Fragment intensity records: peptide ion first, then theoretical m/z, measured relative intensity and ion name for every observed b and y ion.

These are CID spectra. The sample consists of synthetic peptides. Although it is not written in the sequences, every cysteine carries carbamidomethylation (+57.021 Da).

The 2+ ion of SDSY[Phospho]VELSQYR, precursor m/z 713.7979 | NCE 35
290.098   20 b3,
338.182   200 y2,
398.203   20 y6++,
447.738   30 y7++,
466.241   260 y3,
533.128   110 b4,
553.273   1000 y4,
569.252   20 y8++,
612.768   430 y9++,
632.196   250 b5,
666.357   470 y5,
670.282   110 y10++,
761.239   180 b6,
795.400   530 y6,
874.323   450 b7,
894.468   340 y7,
961.355   120 b8,
1089.414   130 b9,
1137.498   70 y8,
1224.530   40 y9,
1252.477   140 b10

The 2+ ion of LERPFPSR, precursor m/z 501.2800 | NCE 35
175.119   140 y1,
243.134   80 b2,
302.166   20 y5++,
359.204   110 y3,
370.708   10 b6++,
380.217   740 y6++,
399.235   390 b3,
444.738   30 y7++,
506.272   20 y4,
603.325   1000 y5,
643.356   230 b5,
759.426   10 y6,
827.441   230 b7

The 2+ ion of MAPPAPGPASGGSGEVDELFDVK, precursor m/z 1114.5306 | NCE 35
750.403   10 y6,
880.921   90 y18++,
1013.492   1000 y21++,
1607.701   10 b18,
1760.834   40 y18

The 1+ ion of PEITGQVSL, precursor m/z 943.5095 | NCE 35
340.187   140 b3,
441.234   80 b4,
498.256   40 b5,
503.282   20 y5,
604.330   90 y6,
626.314   400 b6,
717.414   110 y7,
725.383   1000 b7,
812.415   350 b8

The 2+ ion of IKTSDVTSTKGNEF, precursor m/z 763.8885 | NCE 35
242.186   100 b2,
295.129   30 y2,
343.234   50 b3,
373.208   20 b7++,
416.724   20 b8++,
430.266   40 b4,
442.211   30 y8++,
466.193   50 y4,
467.248   20 b9++,
531.295   70 b10++,
545.293   350 b5,
549.259   10 y10++,
559.806   50 b11++,
594.288   220 y5,
616.828   320 b12++,
643.299   20 y12++,
644.361   380 b6,
681.349   1000 b13++,
695.336   170 y6,
707.346   480 y13++,
745.409   500 b7,
782.368   310 y7,
832.441   110 b8,
883.416   760 y8,
933.489   120 b9,
982.484   590 y9,
1061.584   230 b10,
1097.511   160 y10,
1118.605   60 b11,
1184.543   290 y11,
1232.648   60 b12,
1285.591   910 y12

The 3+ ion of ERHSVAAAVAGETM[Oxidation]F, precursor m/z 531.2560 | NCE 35
166.086   60 y1,
313.122   50 y2,
340.677   20 b6++,
376.196   30 b7++,
411.714   90 b8++,
414.169   50 y3,
461.249   190 b9++,
496.767   380 b10++,
510.242   90 b4,
525.278   10 b11++,
589.799   140 b12++,
600.233   160 y5,
609.310   20 b5,
640.323   120 b13++,
671.271   80 y6,
713.841   1000 b14++,
770.339   20 y7

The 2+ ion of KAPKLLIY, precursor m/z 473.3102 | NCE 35
182.081   320 y1,
200.139   200 b2,
295.165   160 y2,
326.231   40 b6++,
373.744   360 y6++,
382.773   680 b7++,
538.371   160 b5,
651.455   240 b6,
746.481   1000 y6,
764.539   400 b7,
817.518   440 y7

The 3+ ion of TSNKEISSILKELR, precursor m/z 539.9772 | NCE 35
175.119   30 y1,
189.087   50 b2,
273.174   20 y4++,
288.203   310 y2,
329.716   90 y5++,
386.258   30 y6++,
417.246   200 y3,
424.211   20 b8++,
429.774   70 y7++,
431.225   130 b4,
473.290   190 y8++,
480.753   20 b9++,
529.832   180 y9++,
545.341   100 y4,
560.267   50 b5,
594.353   680 y10++,
601.343   30 b11++,
658.425   200 y5,
665.864   120 b12++,
673.352   60 b6,
715.422   1000 y12++,
722.406   50 b13++,
758.938   170 y13++,
760.384   50 b7,
771.509   30 y6,
847.416   30 b8,
858.541   20 y7,
945.573   20 y8,
960.500   20 b9,
1058.657   10 y9,
1073.584   20 b10

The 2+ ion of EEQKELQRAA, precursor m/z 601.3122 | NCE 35
259.092   30 b2,
317.193   250 y3,
387.151   50 b3,
408.240   80 y7++,
445.252   390 y4,
472.270   440 y8++,
515.246   30 b4,
521.270   180 b8++,
536.791   170 y9++,
556.788   240 b9++,
558.336   790 y5,
644.289   70 b5,
687.378   1000 y6,
757.373   50 b6,
815.473   400 y7,
885.431   40 b7,
943.532   80 y8

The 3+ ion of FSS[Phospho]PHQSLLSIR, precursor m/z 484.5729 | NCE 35
175.119   80 y1,
188.121   10 y3++,
235.108   200 b2,
244.663   200 y4++,
288.203   90 y2,
301.205   30 y5++,
318.613   60 b5++,
344.721   10 y6++,
375.235   490 y3,
382.642   220 b6++,
402.106   200 b3,
408.751   90 y7++,
426.158   70 b7++,
477.280   80 y8++,
488.319   110 y4,
525.806   1000 y9++,
539.242   60 b9++,
582.758   30 b10++,
601.403   180 y5,
609.306   390 y10++,
636.218   120 b5,
639.300   10 b11++,
652.822   540 y11++,
688.435   210 y6,
764.276   10 b6,
816.494   100 y7,
851.308   30 b7,
964.392   40 b8